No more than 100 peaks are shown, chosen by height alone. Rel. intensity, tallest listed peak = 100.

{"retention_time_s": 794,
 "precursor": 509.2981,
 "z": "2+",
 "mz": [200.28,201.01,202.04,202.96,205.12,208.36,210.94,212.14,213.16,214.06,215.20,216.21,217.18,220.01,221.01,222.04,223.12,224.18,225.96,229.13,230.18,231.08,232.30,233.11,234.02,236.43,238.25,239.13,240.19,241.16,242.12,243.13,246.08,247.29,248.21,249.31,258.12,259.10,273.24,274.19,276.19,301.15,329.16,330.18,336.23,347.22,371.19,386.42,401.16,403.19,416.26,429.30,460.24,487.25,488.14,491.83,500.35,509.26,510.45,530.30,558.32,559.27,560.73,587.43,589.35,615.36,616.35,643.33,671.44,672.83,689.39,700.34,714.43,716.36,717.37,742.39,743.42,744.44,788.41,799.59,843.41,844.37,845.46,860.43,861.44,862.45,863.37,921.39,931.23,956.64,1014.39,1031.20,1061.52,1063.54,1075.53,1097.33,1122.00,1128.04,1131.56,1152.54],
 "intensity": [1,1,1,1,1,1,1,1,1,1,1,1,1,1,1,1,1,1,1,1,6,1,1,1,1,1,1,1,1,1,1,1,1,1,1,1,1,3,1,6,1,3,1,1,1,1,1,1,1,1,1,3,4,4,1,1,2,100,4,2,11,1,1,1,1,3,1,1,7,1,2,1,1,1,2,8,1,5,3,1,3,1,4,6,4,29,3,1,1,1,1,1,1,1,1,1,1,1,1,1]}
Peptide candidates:
1. [TMT6plex]-AQELATR, 99%
Modified residues: a TMT 6/10/11-plex tag on the N-terminus | Formula: C40[13C]4H77N12[15N]O14 | Calculated mass: 1016.5817 Da | Explained intensity: 24% | Cleavages seen: 6 of 6 | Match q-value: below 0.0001 | Source protein: Serine dehydratase-like (Sdsl, Q8R238) | Taxon: Mus musculus | Order not fixed by the main ion series: none
Matched peaks: [(276.19, "y2"), (347.22, "y3"), (460.24, "y4"), (589.35, "y5"), (717.37, "y6"), (301.15, "b1"), (429.30, "b2"), (558.32, "b3"), (671.44, "b4"), (742.39, "b5"), (843.41, "b6"), (258.12, "y2-H2O"), (259.10, "y2-NH3"), (329.16, "y3-H2O"), (700.34, "y6-NH3"), (273.24, "a1"), (401.16, "a2"), (530.30, "a3"), (643.33, "a4"), (714.43, "a5"), (500.35, "precursor-H2O^2"), (559.27, "b3 M+1"), (743.42, "b5 M+1"), (844.37, "b6 M+1")]

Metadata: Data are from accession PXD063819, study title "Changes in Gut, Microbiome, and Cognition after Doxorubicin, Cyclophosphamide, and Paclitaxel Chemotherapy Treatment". Organism of origin: Mus musculus. Peptides were generated by digestion with trypsin. The spectra were recorded on Orbitrap Eclipse. Expect fragment mass errors of up to 0.5 m/z.